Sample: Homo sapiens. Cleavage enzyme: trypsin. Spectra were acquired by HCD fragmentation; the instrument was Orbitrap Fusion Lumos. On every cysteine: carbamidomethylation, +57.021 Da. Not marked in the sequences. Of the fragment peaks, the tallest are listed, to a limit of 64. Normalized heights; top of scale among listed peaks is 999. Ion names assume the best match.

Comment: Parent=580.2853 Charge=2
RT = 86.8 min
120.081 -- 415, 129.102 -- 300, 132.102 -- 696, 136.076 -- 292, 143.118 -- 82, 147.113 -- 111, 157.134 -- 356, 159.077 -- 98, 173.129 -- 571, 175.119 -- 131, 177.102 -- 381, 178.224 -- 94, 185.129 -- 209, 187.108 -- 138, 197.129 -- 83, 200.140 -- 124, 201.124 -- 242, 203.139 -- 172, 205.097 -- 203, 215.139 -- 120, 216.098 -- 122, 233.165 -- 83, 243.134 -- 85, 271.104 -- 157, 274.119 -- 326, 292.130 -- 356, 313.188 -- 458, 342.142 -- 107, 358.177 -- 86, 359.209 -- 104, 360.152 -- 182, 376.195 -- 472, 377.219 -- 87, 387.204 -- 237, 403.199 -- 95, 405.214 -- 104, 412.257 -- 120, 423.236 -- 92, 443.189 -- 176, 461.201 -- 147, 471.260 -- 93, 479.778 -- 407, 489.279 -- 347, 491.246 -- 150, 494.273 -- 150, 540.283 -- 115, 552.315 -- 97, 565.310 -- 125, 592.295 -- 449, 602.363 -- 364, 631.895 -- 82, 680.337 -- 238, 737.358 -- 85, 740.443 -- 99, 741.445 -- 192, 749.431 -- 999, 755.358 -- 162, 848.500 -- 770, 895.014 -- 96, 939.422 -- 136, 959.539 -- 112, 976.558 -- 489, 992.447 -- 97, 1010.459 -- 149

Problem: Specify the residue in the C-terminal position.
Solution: It is leucine or isoleucine (L/I).

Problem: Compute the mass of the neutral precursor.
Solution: With 1.00728 as the proton mass, (m/z − 1.00728) × 2 = 1158.556 Da.

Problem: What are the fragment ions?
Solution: 132.10 y1 +L | 203.14 y2 +A | 491.25 y6 | 592.30 y7 +T | 755.36 y8 +Y | 205.10 b2 +GF | 292.13 b3 +S | 405.21 b4 +L | 185.13 y2-H2O | 274.12 b3-H2O | 387.20 b4-H2O | 939.42 b10-H2O | 1010.46 b11-H2O | 177.10 a2 | 377.22 a4 | 216.10 int(SGA) | 120.08 F immonium | 136.08 Y immonium

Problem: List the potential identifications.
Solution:
#1 GFSLYTGSSGAL [near certain]

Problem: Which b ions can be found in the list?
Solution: b2, b3 and b4.

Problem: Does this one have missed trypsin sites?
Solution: None were missed.

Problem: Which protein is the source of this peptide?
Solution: EMILIN-1 (EMILIN1, Q9Y6C2), residues 28 to 39.

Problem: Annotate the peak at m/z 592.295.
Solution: Ion: y7. m/z: 592.295. Corresponds to the last 7 residues (TGSSGAL), charge 1+.